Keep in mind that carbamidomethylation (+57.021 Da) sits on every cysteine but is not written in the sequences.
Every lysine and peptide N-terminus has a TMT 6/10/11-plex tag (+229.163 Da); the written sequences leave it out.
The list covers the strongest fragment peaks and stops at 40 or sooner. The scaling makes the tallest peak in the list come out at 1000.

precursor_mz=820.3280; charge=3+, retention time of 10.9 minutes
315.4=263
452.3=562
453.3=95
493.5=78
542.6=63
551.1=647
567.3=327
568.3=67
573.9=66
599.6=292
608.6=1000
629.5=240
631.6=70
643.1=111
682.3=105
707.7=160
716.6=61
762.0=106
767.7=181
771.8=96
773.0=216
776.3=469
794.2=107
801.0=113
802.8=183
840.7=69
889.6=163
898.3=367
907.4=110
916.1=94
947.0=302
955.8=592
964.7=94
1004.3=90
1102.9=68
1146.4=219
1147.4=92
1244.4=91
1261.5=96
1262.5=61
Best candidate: RQDNQNDDS[Phospho]EEHDDGGYR
Reliability: high
Calculated monoisotopic mass: 2457.9622 Da
Error: +0.0 ppm
Share of listed intensity explained: 75%
Bond coverage: 7 of 17
From protein: tRNA:m(4)X modification enzyme TRM13 homolog (TRMT13, Q9NUP7)
Location: 389-406
Neutral mass: 2457.962 Da
Residues the ladder does not order: R1-D3, N4-N6, S9-H12, G15-R18
Ion assignments: 452.3 (y4) | 567.3 (y5) | 682.3 (y6) | 1244.4 (y10) | 916.1 (y15^2+) | 629.5 (b3) | 315.4 (b3^2+) | 493.5 (b6^2+) | 551.1 (b7^2+) | 608.6 (b8^2+) | 889.6 (b12^2+) | 947.0 (b13^2+) | 1004.3 (b14^2+) | 1146.4 (y10-H3PO4) | 573.9 (y10-H3PO4^2+) | 1261.5 (y11-H3PO4) | 631.6 (y11-H3PO4^2+) | 643.1 (b9-H3PO4^2+) | 707.7 (b10-H3PO4^2+) | 771.8 (b11-H3PO4^2+) | 840.7 (b12-H3PO4^2+) | 898.3 (b13-H3PO4^2+) | 955.8 (b14-H3PO4^2+) | 453.3 (y4 iso1) | 568.3 (y5 iso1) | 1147.4 (y10-H3PO4 iso1) | 1262.5 (y11-H3PO4 iso1)

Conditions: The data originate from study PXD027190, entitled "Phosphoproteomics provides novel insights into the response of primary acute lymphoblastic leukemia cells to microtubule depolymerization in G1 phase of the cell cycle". Origin (species): Homo sapiens. Conditions of this sample: strain: ALL-5 primary acute lymphoblastic leukemia cells; material: cells (G1 phase, elutriated); health: acute lymphoblastic leukemia; medium: Iscove's Modified Dulbecco's Medium with supplements; extract: phosphopeptide enriched (TiO2 and Fe-NTA). Proteolysis was carried out with trypsin. Measurements were performed with Orbitrap Fusion Lumos as the instrument. Fragment masses are of low resolution, good to about 0.5 m/z.